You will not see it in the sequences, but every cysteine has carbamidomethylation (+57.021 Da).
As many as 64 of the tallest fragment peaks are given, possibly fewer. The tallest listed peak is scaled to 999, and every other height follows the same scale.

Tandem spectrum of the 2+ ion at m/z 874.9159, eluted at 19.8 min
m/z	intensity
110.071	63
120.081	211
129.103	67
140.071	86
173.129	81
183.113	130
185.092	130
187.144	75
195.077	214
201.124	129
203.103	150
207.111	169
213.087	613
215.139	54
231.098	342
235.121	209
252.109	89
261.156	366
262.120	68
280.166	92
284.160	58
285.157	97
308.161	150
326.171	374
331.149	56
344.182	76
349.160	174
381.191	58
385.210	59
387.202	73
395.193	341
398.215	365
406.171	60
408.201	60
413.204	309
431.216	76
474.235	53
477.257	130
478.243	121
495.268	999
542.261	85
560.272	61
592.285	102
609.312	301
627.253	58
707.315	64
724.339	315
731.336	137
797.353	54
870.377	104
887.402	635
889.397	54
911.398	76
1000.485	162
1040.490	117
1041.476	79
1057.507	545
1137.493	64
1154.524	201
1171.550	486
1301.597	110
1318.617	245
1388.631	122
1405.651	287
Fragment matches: 110.071 = Imm-H, 120.081 = Imm-F, 129.103 = y1-H2O, 173.129 = internal LS-CO, 183.113 = internal LS-H2O, 187.144 = internal TL-CO, 201.124 = internal LS, 203.103 = a2, 213.087 = b2-H2O, 215.139 = internal TL, 231.098 = b2, 235.121 = internal PH, 252.109 = internal HN, 261.156 = y2, 262.120 = internal FN, 285.157 = internal NGL, 326.171 = b3-H2O, 344.182 = b3, 349.160 = internal NPH, 381.191 = y3-NH3, 398.215 = y3, 406.171 = internal SFNG, 413.204 = b4-H2O, 431.216 = b4, 477.257 = y4-H2O, 478.243 = y4-NH3, 495.268 = y4, 560.272 = b5-H2O, 592.285 = y5-NH3, 609.312 = y5, 707.315 = y6-NH3, 724.339 = y6, 731.336 = b7-H2O, 870.377 = y7-NH3, 887.402 = y7, 1000.485 = y8, 1040.490 = y9-NH3, 1057.507 = y9, 1154.524 = y10-NH3, 1171.550 = y10, 1301.597 = y11-NH3, 1318.617 = y11, 1388.631 = y12-NH3, 1405.651 = y12
Proposed sequence: ETLSFNGLYDNPHNK, secure, 99%
Modified residues: none
Formula: C77H113N21O26
Monoisotopic mass: 1747.8166 Da
Mass error: +0.4 ppm
Intensity explained: 83%
Bond coverage: 12 of 14
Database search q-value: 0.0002
Source protein: Lipoprotein (VC_A1016, Q9KKT4)
Location: 33-47
Organism: Vibrio cholerae
Precursor neutral mass: 1747.817 Da

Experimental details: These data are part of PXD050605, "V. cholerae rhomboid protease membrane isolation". Biological source: Vibrio cholerae O1 biovar El Tor str. N16961. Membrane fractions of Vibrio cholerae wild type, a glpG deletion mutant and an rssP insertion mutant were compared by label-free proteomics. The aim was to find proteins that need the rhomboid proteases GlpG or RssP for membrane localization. Recorded for this sample: strain: N16961; material: membrane fraction; fraction: gel band 10. Cleavage enzyme: trypsin. What were the spectra measured on? Orbitrap Fusion Lumos.